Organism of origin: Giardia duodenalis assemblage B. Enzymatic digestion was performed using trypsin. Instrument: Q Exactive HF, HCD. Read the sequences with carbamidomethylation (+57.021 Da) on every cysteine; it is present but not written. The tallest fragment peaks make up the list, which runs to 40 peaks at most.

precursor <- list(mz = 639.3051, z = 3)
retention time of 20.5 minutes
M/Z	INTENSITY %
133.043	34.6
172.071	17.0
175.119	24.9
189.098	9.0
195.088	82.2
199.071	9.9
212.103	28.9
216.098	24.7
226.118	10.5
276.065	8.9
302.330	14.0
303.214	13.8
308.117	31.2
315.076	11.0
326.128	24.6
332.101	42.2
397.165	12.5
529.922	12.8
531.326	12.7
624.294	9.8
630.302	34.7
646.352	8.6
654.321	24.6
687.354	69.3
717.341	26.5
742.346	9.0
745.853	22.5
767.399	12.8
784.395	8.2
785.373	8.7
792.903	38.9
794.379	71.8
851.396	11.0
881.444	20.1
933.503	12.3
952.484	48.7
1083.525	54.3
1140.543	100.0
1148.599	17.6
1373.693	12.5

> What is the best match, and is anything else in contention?
NGCPNPQSQSSIDLDRK, probability 0.99

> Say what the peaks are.
ion	m/z
C(cam) immonium	133.04
b2	172.07
y2	303.21
b3-NH3	315.08
b3	332.10
y4	531.33
y5	646.35
y12^2	687.35
y14-NH3^2	784.40
y14^2	792.90
y8	933.50
y10	1148.60
y12	1373.69
Probable co-eluting peptide: HGMANLTTYNR, charge 2, m/z 639.31; its peaks: y1 175.12, b2 195.09, b3 326.13, b4 397.17, b6 624.29, y5 654.32, y6 767.40, y7 881.44, y8 952.48, y9 1083.53, y10 1140.54